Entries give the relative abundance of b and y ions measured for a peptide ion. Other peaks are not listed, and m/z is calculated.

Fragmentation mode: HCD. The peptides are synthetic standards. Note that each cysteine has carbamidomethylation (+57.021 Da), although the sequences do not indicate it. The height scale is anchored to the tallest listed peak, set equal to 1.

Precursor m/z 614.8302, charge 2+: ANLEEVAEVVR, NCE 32
- mass=175.119; I=0.140; label=y1
- mass=186.087; I=1.000; label=b2
- mass=274.187; I=0.090; label=y2
- mass=299.171; I=0.240; label=b3
- mass=373.256; I=0.140; label=y3
- mass=428.214; I=0.060; label=b4
- mass=502.298; I=0.180; label=y4
- mass=557.257; I=0.040; label=b5
- mass=573.336; I=0.620; label=y5
- mass=656.325; I=0.010; label=b6
- mass=672.404; I=0.490; label=y6
- mass=801.446; I=0.770; label=y7
- mass=930.489; I=0.630; label=y8
- mass=1043.573; I=0.240; label=y9

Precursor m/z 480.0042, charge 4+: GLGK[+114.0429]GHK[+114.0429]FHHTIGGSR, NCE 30
- mass=171.113; I=0.080; label=b2
- mass=175.119; I=0.020; label=y1
- mass=364.196; I=0.080; label=y7++
- mass=376.194; I=0.150; label=y4
- mass=432.725; I=0.030; label=y8++
- mass=464.241; I=0.020; label=y11+++
- mass=483.248; I=0.050; label=y12+++
- mass=489.278; I=0.120; label=y5
- mass=506.260; I=0.020; label=y9++
- mass=563.961; I=0.320; label=y13+++
- mass=582.968; I=1.000; label=y14+++
- mass=590.326; I=0.130; label=y6
- mass=620.663; I=0.070; label=y15+++
- mass=627.329; I=0.080; label=y10++
- mass=695.858; I=0.030; label=y11++
- mass=724.369; I=0.210; label=y12++
- mass=727.385; I=0.050; label=y7

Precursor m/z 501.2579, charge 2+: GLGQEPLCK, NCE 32
- mass=147.113; I=0.120; label=y1
- mass=171.113; I=0.410; label=b2
- mass=228.134; I=0.060; label=b3
- mass=259.144; I=0.060; label=y4++
- mass=307.143; I=0.440; label=y2
- mass=356.193; I=0.030; label=b4
- mass=387.694; I=0.010; label=y6++
- mass=416.205; I=0.010; label=y7++
- mass=420.228; I=0.070; label=y3
- mass=472.747; I=0.020; label=y8++
- mass=485.235; I=0.030; label=b5
- mass=517.280; I=1.000; label=y4
- mass=646.323; I=0.260; label=y5
- mass=774.381; I=0.050; label=y6
- mass=831.403; I=0.680; label=y7

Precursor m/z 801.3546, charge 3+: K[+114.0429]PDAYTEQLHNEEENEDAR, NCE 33
- mass=175.119; I=0.110; label=y1
- mass=246.156; I=1.000; label=y2
- mass=340.198; I=0.180; label=b2
- mass=361.183; I=0.080; label=y3
- mass=455.225; I=0.120; label=b3
- mass=490.226; I=0.060; label=y4
- mass=526.262; I=0.120; label=b4
- mass=604.269; I=0.150; label=y5
- mass=621.753; I=0.320; label=y10++
- mass=649.312; I=0.080; label=b10++
- mass=678.295; I=0.090; label=y11++
- mass=689.325; I=0.110; label=b5
- mass=706.334; I=0.090; label=b11++
- mass=733.311; I=0.240; label=y6
- mass=742.324; I=0.050; label=y12++
- mass=770.855; I=0.040; label=b12++
- mass=790.373; I=0.070; label=b6
- mass=806.845; I=0.090; label=y13++
- mass=835.376; I=0.050; label=b13++
- mass=857.369; I=0.240; label=y14++
- mass=862.354; I=0.260; label=y7
- mass=919.416; I=0.090; label=b7
- mass=938.901; I=0.170; label=y15++
- mass=956.919; I=0.050; label=b15++
- mass=974.419; I=0.330; label=y16++
- mass=991.396; I=0.260; label=y8
- mass=1031.933; I=0.300; label=y17++
- mass=1047.474; I=0.130; label=b8
- mass=1078.954; I=0.080; label=b17++
- mass=1080.459; I=0.810; label=y18++
- mass=1105.439; I=0.830; label=y9
- mass=1160.558; I=0.140; label=b9
- mass=1242.498; I=0.600; label=y10
- mass=1355.582; I=0.200; label=y11
- mass=1483.641; I=0.070; label=y12
- mass=1612.683; I=0.050; label=y13
- mass=1713.731; I=0.030; label=y14

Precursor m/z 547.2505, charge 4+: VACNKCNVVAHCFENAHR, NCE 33
- mass=171.113; I=0.400; label=b2
- mass=175.119; I=0.400; label=y1
- mass=312.178; I=0.130; label=y2
- mass=331.143; I=0.060; label=b3
- mass=383.215; I=0.130; label=y3
- mass=424.181; I=0.140; label=b7++
- mass=467.203; I=0.180; label=y7++
- mass=473.715; I=0.060; label=b8++
- mass=497.258; I=0.320; label=y4
- mass=535.733; I=0.890; label=y8++
- mass=571.251; I=0.530; label=y9++
- mass=573.281; I=0.030; label=b5
- mass=581.272; I=0.080; label=y14+++
- mass=619.286; I=0.170; label=y15+++
- mass=620.786; I=0.500; label=y10++
- mass=626.300; I=0.350; label=y5
- mass=627.298; I=0.090; label=b11++
- mass=670.320; I=0.210; label=y11++
- mass=672.630; I=0.820; label=y16+++
- mass=696.309; I=0.920; label=y17+++
- mass=727.341; I=0.240; label=y12++
- mass=733.312; I=0.070; label=b6
- mass=773.369; I=0.630; label=y6
- mass=807.357; I=0.470; label=y13++
- mass=847.355; I=0.270; label=b7
- mass=871.404; I=0.220; label=y14++
- mass=928.426; I=0.250; label=y15++
- mass=933.400; I=1.000; label=y7
- mass=946.423; I=0.150; label=b8
- mass=1070.458; I=0.300; label=y8
- mass=1141.496; I=0.310; label=y9
- mass=1240.564; I=0.070; label=y10

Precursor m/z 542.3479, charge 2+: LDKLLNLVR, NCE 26
- mass=175.119; I=0.130; label=y1
- mass=229.118; I=0.080; label=b2
- mass=274.187; I=0.080; label=y2
- mass=357.213; I=0.180; label=b3
- mass=387.271; I=0.080; label=y3
- mass=428.292; I=1.000; label=y7++
- mass=470.297; I=0.420; label=b4
- mass=485.806; I=0.470; label=y8++
- mass=501.314; I=0.420; label=y4
- mass=583.381; I=0.130; label=b5
- mass=614.398; I=0.970; label=y5
- mass=697.424; I=0.020; label=b6
- mass=727.482; I=0.880; label=y6
- mass=810.508; I=0.040; label=b7
- mass=855.577; I=0.160; label=y7
- mass=909.577; I=0.050; label=b8
- mass=970.604; I=0.060; label=y8

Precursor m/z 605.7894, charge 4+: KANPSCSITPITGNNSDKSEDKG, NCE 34
- mass=200.139; I=0.043; label=b2
- mass=204.134; I=0.304; label=y2
- mass=249.637; I=0.072; label=b5++
- mass=314.182; I=0.145; label=b3
- mass=319.161; I=0.261; label=y3
- mass=332.169; I=0.029; label=y6++
- mass=411.235; I=0.029; label=b4
- mass=448.204; I=0.058; label=y4
- mass=480.234; I=0.609; label=b9++
- mass=487.899; I=0.406; label=y14+++
- mass=490.220; I=0.029; label=y9++
- mass=498.267; I=0.101; label=b5
- mass=521.581; I=0.072; label=y15+++
- mass=535.236; I=0.130; label=y5
- mass=547.241; I=0.058; label=y10++
- mass=559.276; I=0.043; label=y16+++
- mass=575.752; I=0.188; label=y11++
- mass=585.303; I=0.029; label=b11++
- mass=626.276; I=0.855; label=y12++
- mass=658.298; I=0.145; label=b6
- mass=663.331; I=0.174; label=y6
- mass=664.337; I=0.029; label=b13++
- mass=682.818; I=0.246; label=y13++
- mass=731.344; I=1.000; label=y14++
- mass=745.330; I=0.522; label=b7
- mass=778.358; I=0.072; label=y7
- mass=781.868; I=0.217; label=y15++
- mass=782.373; I=0.159; label=b22+++
- mass=858.414; I=0.304; label=b8
- mass=865.390; I=0.072; label=y8
- mass=959.461; I=0.145; label=b9
- mass=979.433; I=0.058; label=y9
- mass=1093.476; I=0.029; label=y10
- mass=1150.497; I=0.101; label=y11
- mass=1251.545; I=0.145; label=y12

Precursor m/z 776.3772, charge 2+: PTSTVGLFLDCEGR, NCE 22
- mass=175.119; I=0.020; label=y1
- mass=199.108; I=0.140; label=b2
- mass=232.140; I=0.050; label=y2
- mass=286.140; I=0.060; label=b3
- mass=361.183; I=0.020; label=y3
- mass=387.187; I=0.140; label=b4
- mass=486.256; I=0.310; label=b5
- mass=521.214; I=0.120; label=y4
- mass=543.277; I=0.050; label=b6
- mass=583.287; I=0.010; label=y10++
- mass=636.241; I=0.190; label=y5
- mass=656.361; I=0.140; label=b7
- mass=677.327; I=0.050; label=y12++
- mass=727.851; I=0.040; label=y13++
- mass=749.325; I=0.260; label=y6
- mass=803.430; I=0.100; label=b8
- mass=896.393; I=0.520; label=y7
- mass=916.514; I=0.060; label=b9
- mass=1009.477; I=0.160; label=y8
- mass=1031.541; I=0.070; label=b10
- mass=1066.499; I=1.000; label=y9
- mass=1165.567; I=0.170; label=y10
- mass=1266.615; I=0.090; label=y11
- mass=1320.614; I=0.030; label=b12
- mass=1353.647; I=0.220; label=y12
- mass=1454.694; I=0.060; label=y13

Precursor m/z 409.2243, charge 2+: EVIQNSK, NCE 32
- mass=147.113; I=0.547; label=y1
- mass=229.118; I=0.172; label=b2
- mass=234.145; I=0.312; label=y2
- mass=295.169; I=0.125; label=y5++
- mass=348.188; I=0.719; label=y3
- mass=476.246; I=0.781; label=y4
- mass=589.330; I=1.000; label=y5
- mass=688.399; I=0.047; label=y6

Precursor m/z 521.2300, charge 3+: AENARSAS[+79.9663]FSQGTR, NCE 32
- mass=175.119; I=0.190; label=y1
- mass=201.087; I=0.830; label=b2
- mass=274.643; I=0.070; label=y5++
- mass=276.167; I=0.050; label=y2
- mass=315.130; I=0.080; label=b3
- mass=333.188; I=1.000; label=y3
- mass=461.247; I=0.610; label=y4
- mass=542.268; I=0.060; label=b5
- mass=548.279; I=0.890; label=y5
- mass=629.300; I=0.070; label=b6
- mass=681.302; I=0.640; label=y12++
- mass=695.347; I=0.180; label=y6
- mass=700.337; I=0.090; label=b7
- mass=745.823; I=0.090; label=y13++

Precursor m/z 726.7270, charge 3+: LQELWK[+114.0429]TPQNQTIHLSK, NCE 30
- mass=147.113; I=0.260; label=y1
- mass=234.145; I=0.140; label=y2
- mass=242.150; I=0.890; label=b2
- mass=347.229; I=0.180; label=y3
- mass=371.193; I=0.770; label=b3
- mass=484.288; I=0.530; label=y4
- mass=583.320; I=0.530; label=y10++
- mass=597.372; I=0.110; label=y5
- mass=633.844; I=0.260; label=y11++
- mass=670.356; I=0.090; label=b5
- mass=698.420; I=0.210; label=y6
- mass=754.913; I=0.330; label=y12++
- mass=826.478; I=0.110; label=y7
- mass=847.952; I=0.470; label=y13++
- mass=904.494; I=0.180; label=y14++
- mass=940.521; I=0.500; label=y8
- mass=969.016; I=0.270; label=y15++
- mass=1013.541; I=0.110; label=b7
- mass=1033.045; I=0.250; label=y16++
- mass=1165.632; I=1.000; label=y10
- mass=1266.680; I=0.410; label=y11